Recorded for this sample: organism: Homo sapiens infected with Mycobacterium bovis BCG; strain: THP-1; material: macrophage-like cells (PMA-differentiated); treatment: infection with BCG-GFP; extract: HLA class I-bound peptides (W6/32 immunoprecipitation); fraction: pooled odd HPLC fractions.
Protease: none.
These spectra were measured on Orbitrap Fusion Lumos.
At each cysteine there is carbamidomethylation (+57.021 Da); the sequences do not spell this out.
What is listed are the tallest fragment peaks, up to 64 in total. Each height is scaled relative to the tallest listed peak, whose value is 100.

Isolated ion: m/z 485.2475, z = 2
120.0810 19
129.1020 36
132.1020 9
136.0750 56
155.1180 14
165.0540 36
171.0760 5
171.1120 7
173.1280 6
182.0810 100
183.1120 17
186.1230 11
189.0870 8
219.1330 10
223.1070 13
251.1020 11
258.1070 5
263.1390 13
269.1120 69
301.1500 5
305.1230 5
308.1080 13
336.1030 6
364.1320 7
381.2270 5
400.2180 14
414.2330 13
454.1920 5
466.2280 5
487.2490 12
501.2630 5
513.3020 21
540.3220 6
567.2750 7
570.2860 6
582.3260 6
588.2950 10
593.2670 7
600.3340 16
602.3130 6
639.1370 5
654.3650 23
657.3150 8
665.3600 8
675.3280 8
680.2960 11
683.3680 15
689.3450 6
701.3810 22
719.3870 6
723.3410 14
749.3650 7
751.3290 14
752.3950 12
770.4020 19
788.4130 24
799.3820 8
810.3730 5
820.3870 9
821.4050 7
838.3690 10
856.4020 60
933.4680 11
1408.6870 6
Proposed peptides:
- IGKDVSTSY: 99%
Formula: C42H68N10O16
Monoisotopic mass: 968.4815 Da
Mass error: -1.1 ppm
Intensity explained: 52%
Bonds covered: 7 of 8
Protein: Membrane-associated guanylate kinase, WW and PDZ domain-containing protein 3 (MAGI3, Q5TCQ9)
Residues: 980-988
Measured neutral mass: 968.480 Da
Stretches of unproven order: K3-D4
What each peak is:
| m/z | ion |
|---|---|
| 182.0810 | y1 |
| 269.1120 | y2 |
| 799.3820 | y7 |
| 856.4020 | y8 |
| 171.1120 | b2 |
| 414.2330 | b4 |
| 513.3020 | b5 |
| 600.3340 | b6 |
| 701.3810 | b7 |
| 788.4130 | b8 |
| 251.1020 | y2-H2O |
| 582.3260 | b6-H2O |
| 683.3680 | b7-H2O |
| 770.4020 | b8-H2O |
| 171.0760 | internal-ST-H2O |
| 186.1230 | internal-GK |
| 189.0870 | internal-ST |
| 301.1500 | internal-GKD |
| 400.2180 | internal-GKDV |
| 136.0750 | Y immonium |